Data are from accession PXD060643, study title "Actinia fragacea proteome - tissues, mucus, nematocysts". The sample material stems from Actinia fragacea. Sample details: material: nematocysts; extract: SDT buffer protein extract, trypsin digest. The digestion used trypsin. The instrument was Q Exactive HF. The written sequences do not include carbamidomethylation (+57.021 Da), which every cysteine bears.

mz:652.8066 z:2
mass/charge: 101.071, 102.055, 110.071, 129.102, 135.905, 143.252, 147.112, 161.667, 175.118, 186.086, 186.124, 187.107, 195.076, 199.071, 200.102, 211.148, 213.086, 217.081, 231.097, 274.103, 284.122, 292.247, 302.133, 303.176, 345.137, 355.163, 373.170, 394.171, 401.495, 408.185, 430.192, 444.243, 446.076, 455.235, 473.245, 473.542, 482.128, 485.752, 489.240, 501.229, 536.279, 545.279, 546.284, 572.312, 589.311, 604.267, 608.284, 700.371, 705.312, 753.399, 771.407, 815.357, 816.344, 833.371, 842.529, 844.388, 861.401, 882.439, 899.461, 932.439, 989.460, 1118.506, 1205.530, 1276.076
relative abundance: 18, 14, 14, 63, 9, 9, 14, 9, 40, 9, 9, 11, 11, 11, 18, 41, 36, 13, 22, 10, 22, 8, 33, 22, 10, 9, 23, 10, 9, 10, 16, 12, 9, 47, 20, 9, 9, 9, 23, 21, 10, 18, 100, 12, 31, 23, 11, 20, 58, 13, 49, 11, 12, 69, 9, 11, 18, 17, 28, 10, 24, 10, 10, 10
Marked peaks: y1 = 175.118, y2 = 303.176, y4 = 489.240, y5 = 604.267, y6 = 705.312, y7 = 833.371, y8 = 932.439, y9 = 989.460, y10 = 1118.506, y11 = 1205.530, b2 = 187.107, b4 = 373.170, y7-H2O = 815.357, y7-NH3 = 816.344, y7-H2O(2+) = 408.185, b4-H2O = 355.163, int(SEG) = 274.103, int(QTD) = 345.137, imm(Q) = 101.071, imm(E) = 102.055
Peptide: VSEGVQTDGEQR - 99%
Calculated mass: 1303.6004 Da; Precursor error: -1.4 ppm; Backbone bonds with an ion: 10 of 11; Protein match: Vacuolar protein sorting-associated protein 13A-like (LOC116293259, A0A6P8HV15); Order taken from the database: G9-E10